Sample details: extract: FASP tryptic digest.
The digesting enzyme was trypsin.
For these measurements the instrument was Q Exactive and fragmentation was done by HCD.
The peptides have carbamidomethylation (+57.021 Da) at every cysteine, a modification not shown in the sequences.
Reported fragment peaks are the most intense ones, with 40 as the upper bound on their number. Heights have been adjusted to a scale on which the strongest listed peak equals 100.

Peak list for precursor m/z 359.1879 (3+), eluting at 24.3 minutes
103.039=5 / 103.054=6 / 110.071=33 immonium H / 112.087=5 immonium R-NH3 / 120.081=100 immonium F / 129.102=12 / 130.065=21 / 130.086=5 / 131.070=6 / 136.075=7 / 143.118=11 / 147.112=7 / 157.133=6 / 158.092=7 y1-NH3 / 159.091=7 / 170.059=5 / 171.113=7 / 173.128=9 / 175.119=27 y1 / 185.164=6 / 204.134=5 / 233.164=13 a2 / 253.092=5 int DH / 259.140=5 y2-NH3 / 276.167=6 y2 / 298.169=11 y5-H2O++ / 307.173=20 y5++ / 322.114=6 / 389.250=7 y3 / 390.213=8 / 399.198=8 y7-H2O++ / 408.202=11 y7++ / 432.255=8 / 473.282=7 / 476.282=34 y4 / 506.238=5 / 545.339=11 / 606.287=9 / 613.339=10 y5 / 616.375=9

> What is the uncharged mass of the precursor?
By the relation M = (m/z − 1.00728) × 3, M is 1074.542 Da.

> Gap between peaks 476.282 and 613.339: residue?
Gap of 137.057 observed, consistent with residue mass 137.059 for histidine (H).

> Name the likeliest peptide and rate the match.
FISDHSITR 0.99

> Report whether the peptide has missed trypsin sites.
Zero.

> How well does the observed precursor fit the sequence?
The deviation from the calculated m/z of 359.1892 is -3.7 ppm.

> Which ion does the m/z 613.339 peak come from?
The peak at m/z 613.339 is assigned to y5, which represents the last 5 residues (HSITR), charge 1+.

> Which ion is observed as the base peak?
The peak at m/z 120.081 is the ion immonium F, which here means the immonium ion of phenylalanine.